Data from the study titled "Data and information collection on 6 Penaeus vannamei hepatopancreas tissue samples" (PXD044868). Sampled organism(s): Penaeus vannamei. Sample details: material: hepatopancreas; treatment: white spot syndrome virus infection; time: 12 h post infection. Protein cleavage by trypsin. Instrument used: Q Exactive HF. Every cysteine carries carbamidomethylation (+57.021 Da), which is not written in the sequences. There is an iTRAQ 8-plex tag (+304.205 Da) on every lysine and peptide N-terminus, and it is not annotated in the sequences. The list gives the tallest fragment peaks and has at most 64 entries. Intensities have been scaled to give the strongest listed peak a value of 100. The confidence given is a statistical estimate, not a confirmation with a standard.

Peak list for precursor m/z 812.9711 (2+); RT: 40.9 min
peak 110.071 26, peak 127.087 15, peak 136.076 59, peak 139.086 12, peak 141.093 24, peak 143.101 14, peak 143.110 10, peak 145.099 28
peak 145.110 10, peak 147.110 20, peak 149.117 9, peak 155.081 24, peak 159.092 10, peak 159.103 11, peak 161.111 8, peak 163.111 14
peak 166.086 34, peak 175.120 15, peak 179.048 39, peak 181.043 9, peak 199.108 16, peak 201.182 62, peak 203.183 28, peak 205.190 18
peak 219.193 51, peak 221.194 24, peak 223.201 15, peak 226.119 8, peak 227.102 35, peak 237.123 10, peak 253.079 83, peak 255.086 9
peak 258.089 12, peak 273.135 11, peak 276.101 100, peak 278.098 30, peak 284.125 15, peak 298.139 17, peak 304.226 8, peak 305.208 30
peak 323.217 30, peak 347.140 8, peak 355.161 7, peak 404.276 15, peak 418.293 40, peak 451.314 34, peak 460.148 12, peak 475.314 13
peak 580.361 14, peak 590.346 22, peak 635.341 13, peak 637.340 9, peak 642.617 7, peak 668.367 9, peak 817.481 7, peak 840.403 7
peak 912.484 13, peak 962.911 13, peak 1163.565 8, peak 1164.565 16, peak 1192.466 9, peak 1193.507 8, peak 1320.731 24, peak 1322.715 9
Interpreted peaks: y1 +K (451.31), y2 +E (580.36), b1 +L (418.29), b2 +G (475.31), b3 +D (590.35), b6 +LGG (817.48)
Top hit: LGDLGGIDEK
How sure: good
Other candidates: none
Share of listed intensity explained: 10%
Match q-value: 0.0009
Source protein: Structural maintenance of chromosomes protein 4 (C7M84_009342, A0A423T748)
Position in protein: 205-214
Protein's organism: Penaeus vannamei